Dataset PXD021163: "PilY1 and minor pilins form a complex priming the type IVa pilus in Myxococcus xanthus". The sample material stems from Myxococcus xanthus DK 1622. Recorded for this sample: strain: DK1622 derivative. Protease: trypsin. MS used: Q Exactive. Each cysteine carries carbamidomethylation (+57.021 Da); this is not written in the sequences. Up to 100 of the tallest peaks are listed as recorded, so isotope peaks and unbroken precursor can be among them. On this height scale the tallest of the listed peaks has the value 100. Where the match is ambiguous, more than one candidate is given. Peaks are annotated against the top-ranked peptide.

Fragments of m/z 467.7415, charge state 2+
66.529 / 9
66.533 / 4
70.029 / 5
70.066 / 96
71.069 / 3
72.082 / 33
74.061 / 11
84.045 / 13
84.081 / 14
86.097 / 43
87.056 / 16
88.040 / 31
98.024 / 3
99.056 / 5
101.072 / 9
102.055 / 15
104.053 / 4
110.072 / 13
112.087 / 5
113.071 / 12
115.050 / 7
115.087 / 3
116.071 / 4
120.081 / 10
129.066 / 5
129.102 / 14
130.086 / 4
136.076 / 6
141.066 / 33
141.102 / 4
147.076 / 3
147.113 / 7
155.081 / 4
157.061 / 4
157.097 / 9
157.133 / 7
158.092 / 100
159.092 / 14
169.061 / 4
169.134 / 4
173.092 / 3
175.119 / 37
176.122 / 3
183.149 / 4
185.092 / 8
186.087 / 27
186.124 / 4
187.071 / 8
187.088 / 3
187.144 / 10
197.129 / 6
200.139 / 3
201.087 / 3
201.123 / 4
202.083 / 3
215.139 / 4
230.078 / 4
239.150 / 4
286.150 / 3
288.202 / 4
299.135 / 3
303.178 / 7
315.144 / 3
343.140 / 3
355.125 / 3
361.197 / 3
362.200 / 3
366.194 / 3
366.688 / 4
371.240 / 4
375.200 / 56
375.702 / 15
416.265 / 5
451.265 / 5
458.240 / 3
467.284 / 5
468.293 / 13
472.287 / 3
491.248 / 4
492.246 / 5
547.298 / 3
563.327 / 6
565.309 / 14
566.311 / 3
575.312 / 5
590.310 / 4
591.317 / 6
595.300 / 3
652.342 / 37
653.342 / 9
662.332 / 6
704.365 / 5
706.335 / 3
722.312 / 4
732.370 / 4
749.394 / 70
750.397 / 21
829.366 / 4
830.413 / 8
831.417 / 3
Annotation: [(175.119, "y(1)+ +R"), (288.202, "y(2)+ +L"), (451.265, "y(3)+ +Y"), (565.309, "y(4)+ +N"), (652.342, "y(5)+ +S"), (749.394, "y(6)+ +P"), (375.200, "y(6)++"), (186.087, "b(2)+ +NA"), (547.298, "y(4)-H2O+"), (732.370, "y(6)-NH3+"), (366.194, "y(6)-H2O++"), (366.688, "y(6)-NH3++"), (169.061, "b(2)-NH3+"), (87.056, "a(1)+"), (158.092, "a(2)+"), (157.097, "internal-PS-CO"), (185.092, "internal-PS"), (202.083, "internal-SN"), (299.135, "internal-PSN"), (70.066, "P immonium"), (86.097, "L/I immonium"), (112.087, "R-NH3 immonium"), (136.076, "Y immonium"), (71.069, "P immonium iso1"), (176.122, "y(1)+ iso1"), (375.702, "y(6)++ iso1"), (566.311, "y(4)+ iso1"), (653.342, "y(5)+ iso1"), (750.397, "y(6)+ iso1")]
Top candidate: NAPSNYLR
Probability: 0.99
Next best: none
Modified residues: none; Chemical formula: C40H63N13O13; Theoretical neutral mass: 933.4668 Da; Mass error: +1.7 ppm; Bonds covered: 6 of 7; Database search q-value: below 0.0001; From protein: UDP-glucose 4-epimerase (MXAN_1947, Q1DAY8); Position in protein: 177-184; Protein's organism: Myxococcus xanthus